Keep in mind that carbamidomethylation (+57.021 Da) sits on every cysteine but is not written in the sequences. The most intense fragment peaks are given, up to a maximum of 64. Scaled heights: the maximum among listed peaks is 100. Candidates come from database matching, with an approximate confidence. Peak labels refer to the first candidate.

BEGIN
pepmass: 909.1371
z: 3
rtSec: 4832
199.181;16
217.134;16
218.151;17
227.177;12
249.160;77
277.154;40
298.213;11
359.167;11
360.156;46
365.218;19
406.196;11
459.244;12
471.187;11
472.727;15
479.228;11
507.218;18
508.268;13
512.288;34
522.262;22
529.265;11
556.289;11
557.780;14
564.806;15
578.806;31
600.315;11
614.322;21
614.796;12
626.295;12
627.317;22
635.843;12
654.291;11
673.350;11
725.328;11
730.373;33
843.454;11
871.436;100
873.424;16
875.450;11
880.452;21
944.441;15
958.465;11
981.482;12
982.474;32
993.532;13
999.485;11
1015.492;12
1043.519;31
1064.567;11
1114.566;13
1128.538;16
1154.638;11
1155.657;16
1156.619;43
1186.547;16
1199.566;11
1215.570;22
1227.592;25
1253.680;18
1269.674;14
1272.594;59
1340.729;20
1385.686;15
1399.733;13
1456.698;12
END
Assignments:
218.151,y2
365.218,y3
512.288,y4
627.317,y5
871.436,y7
999.485,y8
1128.538,y9
1215.570,y10
1272.594,y11
1385.686,y12
1456.698,y13
277.154,b2
406.196,b3
873.424,b7
944.441,b8
472.727,b8²⁺
1043.519,b9
522.262,b9²⁺
1156.619,b10
578.806,b10²⁺
1269.674,b11
1340.729,b12
981.482,y8-H2O
982.474,y8-NH3
249.160,a2
199.181,internal LI-CO
227.177,internal LI
298.213,internal LIA
360.156,internal PFD
654.291,internal PFDFF
725.328,internal PFDFFA
Peptide matches:
#1 YLESKHDAVLIAIGSEQPFDFFAK - very high
Monoisotopic mass: 2724.3799 Da | Error: +3.5 ppm | Cleavages seen: 17 of 23 | Source protein: Glutamate synthase (NADH) small subunit (SAMN04488557_0568, A0A1I7MWK0) | Protein positions: 224-247

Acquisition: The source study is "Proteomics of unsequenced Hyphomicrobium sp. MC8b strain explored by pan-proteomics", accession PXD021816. The sample is from Hyphomicrobium sp. MC8b. The sample: strain: MC8b; material: cells; medium: mineral minimal medium; time: exponential phase; genome: PRJEB40967. Proteolysis was carried out with trypsin. What were the spectra measured on? Q Exactive HF.